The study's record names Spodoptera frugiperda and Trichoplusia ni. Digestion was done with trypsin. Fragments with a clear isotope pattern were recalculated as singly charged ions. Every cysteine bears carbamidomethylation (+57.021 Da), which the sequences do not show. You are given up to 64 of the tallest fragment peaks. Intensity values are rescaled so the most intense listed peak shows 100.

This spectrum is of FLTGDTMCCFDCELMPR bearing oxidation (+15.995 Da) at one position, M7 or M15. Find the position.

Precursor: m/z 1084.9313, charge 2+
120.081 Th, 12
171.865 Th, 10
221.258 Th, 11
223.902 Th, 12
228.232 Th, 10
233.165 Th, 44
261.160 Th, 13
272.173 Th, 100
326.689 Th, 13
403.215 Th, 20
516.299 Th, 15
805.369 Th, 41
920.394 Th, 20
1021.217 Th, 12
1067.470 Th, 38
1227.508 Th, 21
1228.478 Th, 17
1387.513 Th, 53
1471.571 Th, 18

y6 at 805.369, y8 at 1067.470 and y10 at 1387.513 can be explained by M7 but not by M15. With the modification at M7, the peptide reads FLTGDTM[Oxidation]CCFDCELMPR.

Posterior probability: 0.99
Ions assigned: y2 = 272.173 | y3 = 403.215 | y4 = 516.299 | y6 = 805.369 | y7 = 920.394 | y8 = 1067.470 | y9 = 1227.508 | y10 = 1387.513 | b2 = 261.160 | a2 = 233.165 | imm. F = 120.081